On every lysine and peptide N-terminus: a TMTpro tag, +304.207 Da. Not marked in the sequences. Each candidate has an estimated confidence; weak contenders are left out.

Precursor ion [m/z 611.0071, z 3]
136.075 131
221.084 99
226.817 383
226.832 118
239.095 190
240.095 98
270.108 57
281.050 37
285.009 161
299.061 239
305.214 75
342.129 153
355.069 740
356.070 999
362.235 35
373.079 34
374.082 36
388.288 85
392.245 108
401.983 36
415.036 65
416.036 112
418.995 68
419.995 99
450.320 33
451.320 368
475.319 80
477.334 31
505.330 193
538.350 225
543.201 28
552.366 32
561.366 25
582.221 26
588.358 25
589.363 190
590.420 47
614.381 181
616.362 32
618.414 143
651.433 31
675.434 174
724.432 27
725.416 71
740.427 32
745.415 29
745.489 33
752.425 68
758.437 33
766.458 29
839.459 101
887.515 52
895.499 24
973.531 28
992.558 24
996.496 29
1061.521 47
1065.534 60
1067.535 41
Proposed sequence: GINYSPEDISK
Confidence in the match: confident, 99%
Calculated monoisotopic mass: 1830.0020 Da; Cleavages seen: 10 of 10; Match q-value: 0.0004; From protein: Flagellar protein (Bd3396, Q6MHY8); Order not fixed by the main ion series: none
Peak assignments:
m/z 136.075: imm(Y)
m/z 305.214: intact tag
m/z 342.129: int(PED)
m/z 362.235: b1
m/z 451.320: y1
m/z 475.319: b2
m/z 538.350: y2
m/z 561.366: a3
m/z 589.363: b3
m/z 651.433: y3
m/z 724.432: a4
m/z 752.425: b4
m/z 766.458: y4
m/z 839.459: b5
m/z 895.499: y5
m/z 992.558: y6

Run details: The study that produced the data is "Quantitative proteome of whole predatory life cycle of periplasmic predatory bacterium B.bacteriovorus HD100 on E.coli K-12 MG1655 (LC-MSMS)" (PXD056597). Derived from Bdellovibrio bacteriovorus HD100. Proteolysis was carried out with trypsin. Spectra from Orbitrap Fusion Lumos.